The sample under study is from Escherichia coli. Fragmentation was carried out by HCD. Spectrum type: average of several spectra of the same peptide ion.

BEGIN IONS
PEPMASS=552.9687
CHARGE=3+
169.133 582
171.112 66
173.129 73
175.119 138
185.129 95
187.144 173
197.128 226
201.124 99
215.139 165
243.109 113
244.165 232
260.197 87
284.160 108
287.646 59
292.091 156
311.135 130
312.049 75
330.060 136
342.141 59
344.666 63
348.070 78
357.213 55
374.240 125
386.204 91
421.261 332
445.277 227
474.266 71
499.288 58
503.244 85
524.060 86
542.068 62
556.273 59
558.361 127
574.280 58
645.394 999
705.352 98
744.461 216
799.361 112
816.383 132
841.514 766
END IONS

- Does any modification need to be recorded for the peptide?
  No modification to report.

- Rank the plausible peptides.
  #1 ITSNSAGGQPVSLANLK (99%)

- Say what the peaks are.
  260.197 -> y(2) | 374.240 -> y(3) | 445.277 -> y(4) | 558.361 -> y(5) | 645.394 -> y(6) | 744.461 -> y(7) | 841.514 -> y(8) | 421.261 -> y(8)^2 | 215.139 -> b(2) | 503.244 -> b(5) | 574.280 -> b(6) | 816.383 -> b(9) | 357.213 -> y(3)-17 | 197.128 -> b(2)-18 | 284.160 -> b(3)-18 | 556.273 -> b(6)-18 | 799.361 -> b(9)-17 | 187.144 -> a(2) | 173.129 -> int. SL-28 | 185.129 -> int. LA | 201.124 -> int. SL | 243.109 -> int. GGQ | 386.204 -> int. SLAN

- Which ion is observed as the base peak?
  Assignment for m/z 645.394: y(6), i.e. the last 6 residues (SLANLK), charge 1+.